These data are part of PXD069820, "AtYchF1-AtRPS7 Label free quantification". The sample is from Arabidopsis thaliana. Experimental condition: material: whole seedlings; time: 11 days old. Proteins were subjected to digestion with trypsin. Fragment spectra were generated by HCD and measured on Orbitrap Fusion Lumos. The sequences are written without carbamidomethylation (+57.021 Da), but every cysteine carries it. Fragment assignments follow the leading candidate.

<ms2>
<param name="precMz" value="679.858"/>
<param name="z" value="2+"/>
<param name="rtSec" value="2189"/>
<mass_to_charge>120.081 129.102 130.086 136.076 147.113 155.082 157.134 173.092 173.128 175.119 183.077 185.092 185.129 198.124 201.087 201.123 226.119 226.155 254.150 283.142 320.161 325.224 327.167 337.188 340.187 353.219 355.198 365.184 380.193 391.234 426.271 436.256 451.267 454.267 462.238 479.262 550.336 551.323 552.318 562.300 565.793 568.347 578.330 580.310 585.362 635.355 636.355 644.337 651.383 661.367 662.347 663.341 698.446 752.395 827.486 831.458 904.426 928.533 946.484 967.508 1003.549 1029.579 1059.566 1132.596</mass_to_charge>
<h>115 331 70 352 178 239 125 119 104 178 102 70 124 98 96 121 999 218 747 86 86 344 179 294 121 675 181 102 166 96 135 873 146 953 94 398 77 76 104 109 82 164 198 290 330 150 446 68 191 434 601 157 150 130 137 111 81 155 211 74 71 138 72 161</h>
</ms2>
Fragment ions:
- 147.113: y1+
- 585.362: y5+
- 698.446: y6+
- 827.486: y7+
- 928.533: y8+
- 1029.579: y9+
- 201.087: b2+
- 129.102: y1-H2O+
- 130.086: y1-NH3+
- 183.077: b2-H2O+
- 173.092: a2+
Hits: {"EAETTELPEIVK": "90%"}
PTMs: none | Formula: C59H99N13O23 | Intensity explained: 13% | Backbone bonds with an ion: 7 of 11 | Observed mass: 1357.701 Da